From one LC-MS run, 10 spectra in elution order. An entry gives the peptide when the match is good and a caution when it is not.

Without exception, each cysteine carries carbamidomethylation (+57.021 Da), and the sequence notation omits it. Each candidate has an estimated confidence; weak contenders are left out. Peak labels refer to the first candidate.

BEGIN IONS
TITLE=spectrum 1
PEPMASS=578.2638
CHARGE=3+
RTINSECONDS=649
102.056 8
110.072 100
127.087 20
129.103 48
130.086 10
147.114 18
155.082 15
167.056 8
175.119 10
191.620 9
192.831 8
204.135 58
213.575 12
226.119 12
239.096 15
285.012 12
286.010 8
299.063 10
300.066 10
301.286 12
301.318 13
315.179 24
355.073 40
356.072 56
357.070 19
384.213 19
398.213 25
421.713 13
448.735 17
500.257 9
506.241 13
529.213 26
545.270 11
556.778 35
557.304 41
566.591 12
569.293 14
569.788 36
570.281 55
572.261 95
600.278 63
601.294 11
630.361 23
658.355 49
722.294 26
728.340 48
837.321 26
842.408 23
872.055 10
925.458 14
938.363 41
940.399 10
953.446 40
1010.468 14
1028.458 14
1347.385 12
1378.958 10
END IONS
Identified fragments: 102.056 (imm(E)), 110.072 (imm(H)), 175.119 (y1), 398.213 (b7²⁺), 448.735 (b8²⁺), 529.213 (y9-H2O²⁺), 545.270 (b5), 572.261 (prec-H2O³⁺), 630.361 (a6), 658.355 (b6), 722.294 (y6), 837.321 (y7), 938.363 (y8)
First choice: RAETSLHTDGENSCR, highly likely
Modified residues: only the fixed ones
Calculated mass: 1731.7595 Da
Cleavages seen: 6 of 14
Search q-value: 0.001
Organism: Homo sapiens

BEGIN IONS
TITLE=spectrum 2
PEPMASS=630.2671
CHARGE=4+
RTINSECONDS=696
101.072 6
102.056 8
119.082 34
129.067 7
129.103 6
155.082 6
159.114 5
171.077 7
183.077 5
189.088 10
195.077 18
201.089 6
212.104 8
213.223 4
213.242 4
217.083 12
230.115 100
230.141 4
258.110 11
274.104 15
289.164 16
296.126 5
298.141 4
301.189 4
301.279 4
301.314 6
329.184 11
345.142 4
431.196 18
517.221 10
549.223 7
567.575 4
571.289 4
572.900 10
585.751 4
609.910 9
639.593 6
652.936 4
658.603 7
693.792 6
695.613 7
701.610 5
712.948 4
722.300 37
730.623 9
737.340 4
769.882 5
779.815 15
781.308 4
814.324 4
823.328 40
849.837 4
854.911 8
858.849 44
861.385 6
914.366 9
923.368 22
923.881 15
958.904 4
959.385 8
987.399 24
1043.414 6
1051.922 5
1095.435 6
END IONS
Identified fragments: 101.072 (imm(Q)), 102.056 (imm(E)), 129.067 (int GA), 183.077 (int AE-H2O), 189.088 (int SE-CO), 201.089 (int AE), 212.104 (b2-H2O), 217.083 (int SE), 230.115 (b2), 258.110 (int EGA), 274.104 (int SEG), 289.164 (y3), 301.189 (a3), 329.184 (b3), 345.142 (int SEGA), 431.196 (y8²⁺), 517.221 (y10²⁺), 549.223 (y16³⁺), 572.900 (y17³⁺), 585.751 (y11²⁺), 639.593 (y19³⁺), 658.603 (y20³⁺), 693.792 (y13²⁺), 701.610 (y21³⁺), 722.300 (y14²⁺), 730.623 (y22³⁺), 779.815 (y15²⁺), 814.324 (y16-H2O²⁺), 823.328 (y16²⁺), 849.837 (y17-H2O²⁺), 858.849 (y17²⁺), 861.385 (y8), 914.366 (y18-H2O²⁺), 923.368 (y18²⁺), 959.385 (y9-NH3), 987.399 (y20²⁺), 1043.414 (y21-NH3²⁺), 1051.922 (y21²⁺), 1095.435 (y22²⁺)
First choice: TQVSEGAEASDGESHGDGDREDGGR, almost certain
Modified residues: none
Calculated mass: 2517.0236 Da
Cleavages seen: 15 of 24
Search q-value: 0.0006
Organism: Homo sapiens

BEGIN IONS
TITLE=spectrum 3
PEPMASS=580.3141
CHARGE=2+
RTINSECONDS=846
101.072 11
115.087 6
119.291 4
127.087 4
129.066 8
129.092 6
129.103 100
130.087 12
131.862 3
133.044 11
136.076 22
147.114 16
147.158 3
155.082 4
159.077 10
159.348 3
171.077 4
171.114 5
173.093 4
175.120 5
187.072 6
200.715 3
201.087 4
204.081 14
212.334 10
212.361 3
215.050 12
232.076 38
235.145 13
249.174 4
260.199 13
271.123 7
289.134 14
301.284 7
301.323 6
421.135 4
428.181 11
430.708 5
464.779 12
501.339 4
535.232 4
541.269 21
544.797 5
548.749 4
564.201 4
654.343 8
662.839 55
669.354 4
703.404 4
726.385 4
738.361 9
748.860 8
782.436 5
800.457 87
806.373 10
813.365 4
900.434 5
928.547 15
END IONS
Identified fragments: 101.072 (imm(Q)), 129.103 (y1-H2O), 130.087 (y1-NH3), 133.044 (imm(C(cam))), 147.114 (y1), 204.081 (a2), 232.076 (b2), 260.199 (y2), 428.181 (int PSDQ), 464.779 (y8²⁺), 501.339 (y4), 541.269 (int PSDQI), 544.797 (y9²⁺), 703.404 (y6), 800.457 (y7), 900.434 (b8), 928.547 (y8)
First choice: ACKPSDQILK, almost certain
Modified residues: only the fixed ones
Calculated mass: 1158.6067 Da
Cleavages seen: 7 of 9
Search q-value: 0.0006
Organism: Homo sapiens

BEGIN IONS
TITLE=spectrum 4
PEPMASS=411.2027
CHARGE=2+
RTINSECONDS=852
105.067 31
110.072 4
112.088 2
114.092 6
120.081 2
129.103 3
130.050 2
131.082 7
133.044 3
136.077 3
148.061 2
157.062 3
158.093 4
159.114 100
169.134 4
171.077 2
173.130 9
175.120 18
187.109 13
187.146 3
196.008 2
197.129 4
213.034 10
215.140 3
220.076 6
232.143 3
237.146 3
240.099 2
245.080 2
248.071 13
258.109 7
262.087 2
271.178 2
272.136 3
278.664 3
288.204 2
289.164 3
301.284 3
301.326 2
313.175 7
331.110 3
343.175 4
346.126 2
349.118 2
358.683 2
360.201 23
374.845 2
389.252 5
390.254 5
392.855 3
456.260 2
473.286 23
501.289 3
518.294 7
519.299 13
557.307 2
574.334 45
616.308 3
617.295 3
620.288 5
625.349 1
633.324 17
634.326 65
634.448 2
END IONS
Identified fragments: 112.088 (imm(R-NH3)), 133.044 (imm(C(cam))), 158.093 (y1-NH3), 175.120 (y1), 220.076 (a2), 232.143 (y2), 237.146 (y5²⁺), 248.071 (b2), 272.136 (y3-NH3), 278.664 (y6-H2O²⁺), 289.164 (y3), 331.110 (b3-H2O), 349.118 (b3), 358.683 (y7-H2O²⁺), 456.260 (y5-NH3), 473.286 (y5), 557.307 (y6-NH3), 574.334 (y6)
First choice: SCTAIGGR, more likely than not; alternatively SCTIAGGR, less likely
The order of two neighbouring residues is in doubt.

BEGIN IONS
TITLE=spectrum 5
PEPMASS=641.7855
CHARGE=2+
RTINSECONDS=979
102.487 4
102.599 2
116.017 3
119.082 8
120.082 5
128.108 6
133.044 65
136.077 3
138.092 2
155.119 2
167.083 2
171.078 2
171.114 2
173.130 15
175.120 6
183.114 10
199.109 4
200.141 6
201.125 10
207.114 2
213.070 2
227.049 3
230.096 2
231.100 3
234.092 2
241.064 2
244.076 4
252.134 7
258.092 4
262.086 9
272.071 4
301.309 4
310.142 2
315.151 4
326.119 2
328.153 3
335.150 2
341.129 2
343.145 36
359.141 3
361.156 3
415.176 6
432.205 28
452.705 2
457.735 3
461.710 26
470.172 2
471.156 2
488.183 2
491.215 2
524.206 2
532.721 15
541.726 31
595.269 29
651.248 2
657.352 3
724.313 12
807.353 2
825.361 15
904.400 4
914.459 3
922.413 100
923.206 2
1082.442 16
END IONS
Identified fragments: 133.044 (imm(C(cam))), 136.077 (imm(Y)), 171.114 (int PT-CO), 173.130 (a2), 175.120 (y1), 183.114 (b2-H2O), 199.109 (int PT), 201.125 (b2), 230.096 (int CP-CO), 231.100 (int TE), 234.092 (int TC-CO), 244.076 (int TC-H2O), 258.092 (int CP), 262.086 (int TC), 310.142 (int PTE-H2O), 328.153 (int PTE), 335.150 (y2), 341.129 (int TCP-H2O), 343.145 (b3-H2O), 359.141 (int TCP), 361.156 (b3), 415.176 (y3-NH3), 432.205 (y3), 452.705 (y7-H2O²⁺), 461.710 (y7²⁺), 488.183 (int CPTE), 491.215 (int PTEY), 532.721 (y8-H2O²⁺), 541.726 (y8²⁺), 595.269 (y4), 724.313 (y5), 807.353 (y6-H2O), 825.361 (y6), 904.400 (y7-H2O), 922.413 (y7), 1082.442 (y8)
First choice: VTCPTEYPCR, almost certain
Modified residues: only the fixed ones
Calculated mass: 1281.5482 Da
Cleavages seen: 8 of 9
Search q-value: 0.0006
Organism: Homo sapiens

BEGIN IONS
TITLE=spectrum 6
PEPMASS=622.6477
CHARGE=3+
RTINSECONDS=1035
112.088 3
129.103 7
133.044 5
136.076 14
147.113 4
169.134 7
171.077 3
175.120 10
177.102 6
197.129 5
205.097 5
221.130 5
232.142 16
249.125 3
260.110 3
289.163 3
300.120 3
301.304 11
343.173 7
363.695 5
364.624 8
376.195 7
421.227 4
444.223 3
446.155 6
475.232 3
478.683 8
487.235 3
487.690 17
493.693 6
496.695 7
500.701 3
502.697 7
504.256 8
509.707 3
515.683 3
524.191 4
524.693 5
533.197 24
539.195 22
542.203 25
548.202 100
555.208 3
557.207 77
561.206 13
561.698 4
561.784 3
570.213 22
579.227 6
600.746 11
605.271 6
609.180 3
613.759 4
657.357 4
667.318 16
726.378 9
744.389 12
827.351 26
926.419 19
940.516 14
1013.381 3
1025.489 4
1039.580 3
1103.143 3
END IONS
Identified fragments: 112.088 (imm(R-NH3)), 133.044 (imm(C(cam))), 136.076 (imm(Y)), 175.120 (y1), 289.163 (y2), 363.695 (b8-H2O²⁺), 376.195 (y3), 421.227 (b9²⁺), 504.256 (y4), 539.195 (int CYQS), 657.357 (b7), 667.318 (y5), 726.378 (b8-H2O), 744.389 (b8), 827.351 (y6), 926.419 (y7), 940.516 (b10), 1025.489 (y8), 1039.580 (b11)
First choice: KSVSPSASPVVCYQSNR, almost certain
Modified residues: only the fixed ones
Calculated mass: 1864.9101 Da
Cleavages seen: 10 of 16
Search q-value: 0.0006
Organism: Homo sapiens

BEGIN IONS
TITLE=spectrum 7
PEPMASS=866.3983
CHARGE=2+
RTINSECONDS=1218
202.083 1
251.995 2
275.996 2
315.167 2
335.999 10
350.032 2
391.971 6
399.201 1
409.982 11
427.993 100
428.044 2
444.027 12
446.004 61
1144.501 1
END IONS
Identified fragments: 202.083 (b2), 315.167 (b3), 399.201 (y3), 1144.501 (y10)
First choice: NSLCIENSCIAAHDK, highly likely
Modified residues: only the fixed ones
Calculated mass: 1730.7716 Da
Cleavages seen: 4 of 14
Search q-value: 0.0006
Organism: Homo sapiens

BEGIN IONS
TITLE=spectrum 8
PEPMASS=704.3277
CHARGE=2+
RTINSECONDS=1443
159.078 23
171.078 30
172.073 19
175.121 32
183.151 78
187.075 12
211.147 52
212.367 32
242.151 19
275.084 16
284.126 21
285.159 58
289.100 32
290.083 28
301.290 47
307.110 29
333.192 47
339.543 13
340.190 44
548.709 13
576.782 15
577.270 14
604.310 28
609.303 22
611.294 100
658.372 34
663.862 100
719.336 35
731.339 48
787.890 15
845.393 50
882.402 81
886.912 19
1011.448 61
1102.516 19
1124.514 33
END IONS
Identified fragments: 159.078 (a2), 175.121 (y1), 187.075 (b2), 284.126 (b3), 340.190 (int PLE), 604.310 (y5), 611.294 (y10²⁺), 719.336 (y6), 882.402 (y7), 1011.448 (y8)
First choice: DAPLEYDDSVQR, almost certain
Modified residues: none
Calculated mass: 1406.6314 Da
Cleavages seen: 7 of 11
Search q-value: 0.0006
Organism: Homo sapiens

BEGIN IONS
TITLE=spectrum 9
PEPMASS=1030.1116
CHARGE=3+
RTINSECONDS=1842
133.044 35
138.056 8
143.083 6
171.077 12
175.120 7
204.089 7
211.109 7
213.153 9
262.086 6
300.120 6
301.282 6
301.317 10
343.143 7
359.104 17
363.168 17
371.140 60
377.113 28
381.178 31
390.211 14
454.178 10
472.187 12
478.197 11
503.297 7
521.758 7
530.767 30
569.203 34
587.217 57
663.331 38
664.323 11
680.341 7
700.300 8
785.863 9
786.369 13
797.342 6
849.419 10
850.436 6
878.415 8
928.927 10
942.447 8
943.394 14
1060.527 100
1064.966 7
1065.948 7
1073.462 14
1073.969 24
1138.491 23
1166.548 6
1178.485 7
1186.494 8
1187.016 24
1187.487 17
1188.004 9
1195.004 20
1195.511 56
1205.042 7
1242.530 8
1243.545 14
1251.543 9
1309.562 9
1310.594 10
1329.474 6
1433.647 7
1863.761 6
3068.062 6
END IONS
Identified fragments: 133.044 (imm(C(cam))), 175.120 (y1), 211.109 (b2), 262.086 (int CT), 343.143 (a3), 359.104 (int CTD-H2O), 371.140 (b3), 377.113 (int CTD), 390.211 (y3), 454.178 (b4-H2O), 472.187 (b4), 503.297 (y4), 521.758 (y9-H2O²⁺), 530.767 (y9²⁺), 569.203 (b5-H2O), 587.217 (b5), 663.331 (y5), 700.300 (b6), 785.863 (y13²⁺), 786.369 (y13²⁺ isotope), 849.419 (y7), 878.415 (y15²⁺), 928.927 (y16²⁺), 943.394 (b8), 1060.527 (y9), 1064.966 (y18-NH3²⁺), 1073.462 (y18²⁺), 1073.969 (y18²⁺ isotope), 1186.494 (y20-NH3²⁺), 1195.004 (y20²⁺), 1195.511 (y20²⁺ isotope), 1242.530 (y21-H2O²⁺), 1251.543 (y21²⁺), 1433.647 (y12)
First choice: [-17.0265]-QVCTDINECETGQHNCVPNSVCINTR, almost certain
Modified residues: cyclisation to pyroglutamate on the N-terminus
Calculated mass: 3087.2903 Da
Cleavages seen: 16 of 25
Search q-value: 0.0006
Organism: Homo sapiens

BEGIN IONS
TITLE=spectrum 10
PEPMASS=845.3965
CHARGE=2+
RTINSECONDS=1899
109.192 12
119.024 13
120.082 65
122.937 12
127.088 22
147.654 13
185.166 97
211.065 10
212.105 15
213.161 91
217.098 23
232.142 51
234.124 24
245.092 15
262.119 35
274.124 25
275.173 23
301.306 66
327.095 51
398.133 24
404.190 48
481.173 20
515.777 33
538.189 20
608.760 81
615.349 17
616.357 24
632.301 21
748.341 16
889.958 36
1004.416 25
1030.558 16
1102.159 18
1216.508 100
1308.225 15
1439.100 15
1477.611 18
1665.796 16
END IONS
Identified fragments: 120.082 (imm(F)), 185.166 (a2), 212.105 (int NP), 213.161 (b2), 232.142 (y2), 234.124 (int FN-CO), 262.119 (int FN), 404.190 (y4), 608.760 (y11²⁺), 632.301 (y6), 1004.416 (y9), 1216.508 (y11), 1477.611 (y13)
First choice: LVFNPDQEDLDGDGR, highly likely
Modified residues: none
Calculated mass: 1688.7642 Da
Cleavages seen: 6 of 14
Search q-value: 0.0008
Organism: Homo sapiens

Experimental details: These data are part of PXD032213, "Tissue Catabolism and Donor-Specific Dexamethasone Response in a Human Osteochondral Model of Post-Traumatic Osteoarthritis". Sample organism: Homo sapiens. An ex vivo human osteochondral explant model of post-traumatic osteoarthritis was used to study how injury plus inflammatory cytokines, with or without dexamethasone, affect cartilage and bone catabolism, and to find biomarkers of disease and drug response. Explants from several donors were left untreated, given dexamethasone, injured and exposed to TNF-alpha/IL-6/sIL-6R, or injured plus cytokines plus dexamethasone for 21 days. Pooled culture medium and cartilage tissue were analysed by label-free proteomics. Recorded for this sample: material: explant culture medium; clinical group: normal (Collins grade 0-1); treatment: no treatment; time: pooled medium days 3-21; medium: low-glucose phenol red-free DMEM. Protease: trypsin. The fragmentation method was HCD, and the measurements were made on Q Exactive HF-X.